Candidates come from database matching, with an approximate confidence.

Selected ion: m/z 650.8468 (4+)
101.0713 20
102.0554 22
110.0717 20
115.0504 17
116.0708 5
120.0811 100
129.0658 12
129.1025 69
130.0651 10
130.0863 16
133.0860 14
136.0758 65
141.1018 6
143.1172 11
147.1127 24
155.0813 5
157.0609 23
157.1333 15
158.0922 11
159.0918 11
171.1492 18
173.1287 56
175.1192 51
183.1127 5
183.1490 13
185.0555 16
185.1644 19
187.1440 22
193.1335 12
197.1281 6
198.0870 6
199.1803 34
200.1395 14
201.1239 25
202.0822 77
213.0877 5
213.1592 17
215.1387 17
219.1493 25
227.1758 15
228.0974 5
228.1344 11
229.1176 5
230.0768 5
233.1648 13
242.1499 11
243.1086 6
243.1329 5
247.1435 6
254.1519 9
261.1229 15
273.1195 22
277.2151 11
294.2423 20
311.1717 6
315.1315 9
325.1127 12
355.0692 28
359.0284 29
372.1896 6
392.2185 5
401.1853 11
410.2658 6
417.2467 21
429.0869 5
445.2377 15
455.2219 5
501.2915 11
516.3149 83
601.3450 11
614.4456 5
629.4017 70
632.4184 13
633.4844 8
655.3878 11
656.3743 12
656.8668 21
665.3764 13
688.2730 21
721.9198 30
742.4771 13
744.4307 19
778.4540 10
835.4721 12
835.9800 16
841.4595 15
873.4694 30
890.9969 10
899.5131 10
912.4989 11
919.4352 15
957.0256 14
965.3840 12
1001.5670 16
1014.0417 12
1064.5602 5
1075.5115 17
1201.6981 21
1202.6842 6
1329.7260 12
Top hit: SNASLTNN(+0.98)QNLIQSLKEDLNKVR (prob. 65%); else SNASLTN(+0.98)NQNLIQSLKEDLNKVR (prob. 15%); else SNASLTNNQN(+0.98)LIQSLKEDLNKVR (prob. 10%); else SNASLTNNQ(+0.98)NLIQSLKEDLNKVR (prob. 5%)
Source protein: Nucleoprotein TPR (TPR, P12270)
Location: 1385-1407
Protein's organism: Homo sapiens
Measured neutral mass: 2599.358 Da
Fragment ions under the best match: imm(Q) = 101.0713, imm(E) = 102.0554, y1-NH3+ = 158.0922, y1+ = 175.1192, b2-NH3+ = 185.0555, y3-NH3++ = 193.1335, b2+ = 202.0822, b3+ = 273.1195, b5-H2O+ = 455.2219, y8++ = 501.2915, y4+ = 516.3149, y10++ = 601.3450, y5+ = 629.4017, y11-H2O++ = 656.3743, y11-NH3++ = 656.8668, y11++ = 665.3764, y12++ = 721.9198, y6+ = 744.4307, y13++ = 778.4540, y14++ = 835.4721, y14++ isotope = 835.9800, y7+ = 873.4694, y15-NH3++ = 890.9969, y15++ = 899.5131, y16++ = 957.0256, y8+ = 1001.5670, y17++ = 1014.0417, y18++ = 1064.5602, y10+ = 1201.6981, y11+ = 1329.7260

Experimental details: The biological material was derived from Homo sapiens. Sample conditions: material: peripheral blood mononuclear cells; treatment: untreated control; extract: nuclear proteins; method: Q Exactive LC-MS/MS. Digest: trypsin. The fragmentation method was HCD.